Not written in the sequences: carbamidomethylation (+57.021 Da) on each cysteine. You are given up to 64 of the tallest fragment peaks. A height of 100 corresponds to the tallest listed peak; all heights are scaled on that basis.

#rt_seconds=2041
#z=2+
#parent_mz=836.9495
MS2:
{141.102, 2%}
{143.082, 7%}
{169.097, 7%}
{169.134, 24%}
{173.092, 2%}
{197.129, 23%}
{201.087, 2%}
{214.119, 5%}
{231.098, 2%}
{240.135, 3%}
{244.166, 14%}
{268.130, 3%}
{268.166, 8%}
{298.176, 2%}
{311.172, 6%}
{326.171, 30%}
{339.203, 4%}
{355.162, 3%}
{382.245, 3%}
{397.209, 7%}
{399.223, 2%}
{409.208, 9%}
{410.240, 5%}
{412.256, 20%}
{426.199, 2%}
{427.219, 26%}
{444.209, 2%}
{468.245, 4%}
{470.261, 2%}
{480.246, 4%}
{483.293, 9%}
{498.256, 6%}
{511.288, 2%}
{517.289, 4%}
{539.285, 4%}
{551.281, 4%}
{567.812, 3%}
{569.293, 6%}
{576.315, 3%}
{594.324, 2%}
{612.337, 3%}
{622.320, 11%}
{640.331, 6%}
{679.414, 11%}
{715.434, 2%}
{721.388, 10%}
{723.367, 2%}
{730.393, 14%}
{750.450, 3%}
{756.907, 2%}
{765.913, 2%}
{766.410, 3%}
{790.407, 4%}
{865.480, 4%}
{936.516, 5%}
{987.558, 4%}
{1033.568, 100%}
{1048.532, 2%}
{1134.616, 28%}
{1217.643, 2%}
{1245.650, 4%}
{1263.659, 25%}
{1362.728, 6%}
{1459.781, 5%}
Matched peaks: 244.17 is y2 | 412.26 is y4 | 483.29 is y5 | 679.41 is y7 | 750.45 is y8 | 865.48 is y9 | 936.52 is y10 | 1033.57 is y11 | 517.29 is y11++ | 1134.62 is y12 | 567.81 is y12++ | 1263.66 is y13 | 1362.73 is y14 | 1459.78 is y15 | 730.39 is y15++ | 765.91 is y16++ | 143.08 is b2 | 214.12 is b3 | 311.17 is b4 | 410.24 is b5 | 539.29 is b6 | 640.33 is b7 | 298.18 is y3-NH3 | 1245.65 is y13-H2O | 721.39 is y15-H2O++ | 756.91 is y16-H2O++ | 622.32 is b7-H2O | 790.41 is b9-H2O | 382.25 is a5 | 511.29 is a6 | 612.34 is a7 | 141.10 is internal-AP-CO | 169.10 is internal-AP | 169.13 is internal-PV-CO | 197.13 is internal-PV | 231.10 is internal-ET | 240.14 is internal-AAP | 268.17 is internal-APV | 326.17 is internal-PVE | 339.20 is internal-AAPV | 355.16 is internal-PAS[+27.9949]A | 397.21 is internal-APVE | 427.22 is internal-PVET | 551.28 is internal-PAS[+27.9949]APV | 766.41 is y16++ isotope
Proposed peptides:
  AAAPVETPAS[+27.9949]APVAPAPK	0.90
PTMs: formylation on S10
Chemical formula: C75H121N19O24
Theoretical neutral mass: 1671.8832 Da
Share of listed intensity explained: 89%
Bond coverage: 13 of 17
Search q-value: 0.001
From protein: Sll1873 protein (sll1873, P74135)
Location: 61-78
Protein's organism: Synechocystis sp.

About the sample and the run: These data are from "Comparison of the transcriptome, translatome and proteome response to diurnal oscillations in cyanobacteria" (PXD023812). Species: Synechocystis sp. PCC 6803 substr. GT-I. The study asks why oscillating transcription under day-night cycles does not translate into oscillating protein levels in cyanobacteria. Synechocystis sp. PCC 6803 was grown in a turbidostat photobioreactor under an artificial sinusoidal day-night light regime and sampled at five diurnal time points in duplicate. The runs are the shotgun proteomics layer of a transcriptome, translatome and proteome comparison. Conditions of this sample: strain: PCC 6803 substrain GT-I; material: cells; medium: BG-11; setting: turbidostat photobioreactor, artificial day-night light regime, 7% CO2. Digestion enzyme: trypsin. The fragmentation method was HCD, and the measurements were made on Q Exactive HF.